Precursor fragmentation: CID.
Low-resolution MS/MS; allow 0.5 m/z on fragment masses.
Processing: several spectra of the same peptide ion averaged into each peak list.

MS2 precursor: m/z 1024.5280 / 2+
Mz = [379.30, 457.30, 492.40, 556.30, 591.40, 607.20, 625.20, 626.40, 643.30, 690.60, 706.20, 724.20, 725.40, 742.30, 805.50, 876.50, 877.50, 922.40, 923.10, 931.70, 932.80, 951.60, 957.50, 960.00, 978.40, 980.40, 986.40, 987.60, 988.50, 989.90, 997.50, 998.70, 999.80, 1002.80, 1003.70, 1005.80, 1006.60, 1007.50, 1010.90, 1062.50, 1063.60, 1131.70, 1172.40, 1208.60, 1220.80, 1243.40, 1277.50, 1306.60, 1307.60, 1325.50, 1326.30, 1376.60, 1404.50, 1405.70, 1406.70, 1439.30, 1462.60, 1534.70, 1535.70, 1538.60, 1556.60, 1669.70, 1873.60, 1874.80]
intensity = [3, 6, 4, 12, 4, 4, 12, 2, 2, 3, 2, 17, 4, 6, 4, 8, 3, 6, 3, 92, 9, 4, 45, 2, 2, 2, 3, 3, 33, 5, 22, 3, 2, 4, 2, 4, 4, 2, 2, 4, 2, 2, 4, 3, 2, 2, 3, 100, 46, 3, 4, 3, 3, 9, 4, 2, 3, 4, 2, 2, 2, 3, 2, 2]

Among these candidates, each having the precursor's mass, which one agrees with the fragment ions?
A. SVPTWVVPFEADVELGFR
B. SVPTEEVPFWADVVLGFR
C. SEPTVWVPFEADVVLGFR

Answer: B
Matched b and y fragment ions: 7 for A, 19 for B and 14 for C.

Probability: 99%
Peak assignments: 379.30 [y3+]; 492.40 [y4+]; 591.40 [y5+]; 805.50 [y7+]; 876.50 [y8+]; 1062.50 [y9+]; 1306.60 [y11+]; 1405.70 [y12+]; 1534.70 [y13+]; 931.70 [y16++]; 643.30 [b6+]; 742.30 [b7+]; 986.40 [b9+]; 1172.40 [b10+]; 1243.40 [b11+]; 1556.60 [b14+]; 1669.70 [b15+]; 625.20 [b6-H2O+]; 724.20 [b7-H2O+]; 1538.60 [b14-H2O+]; 877.50 [y8+ isotope]; 1063.60 [y9+ isotope]; 1307.60 [y11+ isotope]; 1406.70 [y12+ isotope]; 1535.70 [y13+ isotope]